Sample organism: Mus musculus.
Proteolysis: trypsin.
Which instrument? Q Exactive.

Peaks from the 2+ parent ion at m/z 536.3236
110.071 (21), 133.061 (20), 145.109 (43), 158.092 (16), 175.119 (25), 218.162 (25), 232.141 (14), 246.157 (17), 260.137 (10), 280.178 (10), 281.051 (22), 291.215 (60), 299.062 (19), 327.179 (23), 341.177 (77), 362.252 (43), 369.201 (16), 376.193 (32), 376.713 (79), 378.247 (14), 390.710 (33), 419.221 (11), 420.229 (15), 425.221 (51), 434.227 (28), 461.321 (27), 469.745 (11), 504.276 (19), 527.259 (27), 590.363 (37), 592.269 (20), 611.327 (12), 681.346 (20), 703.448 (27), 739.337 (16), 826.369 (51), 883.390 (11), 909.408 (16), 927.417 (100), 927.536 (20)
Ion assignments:
  110.071 Imm-H
  145.109 whole tag
  232.141 b1
  291.215 y1
  362.252 y2
  369.201 b2
  461.321 y3
  590.363 y4
  611.327 b4
  703.448 y5
Peptide matches:
* [iTRAQ4plex]-SHLEVAK[iTRAQ4plex]: confident, 99%
PTMs: an iTRAQ 4-plex tag on the N-terminus and an iTRAQ 4-plex tag on K7
Chemical formula: C42[13C]6H82N12[15N]2O13
Mass error: -0.1 ppm
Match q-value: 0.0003
Protein match: Hyaluronidase-5 (Hyal5, Q812F3)
Precursor neutral mass: 1070.633 Da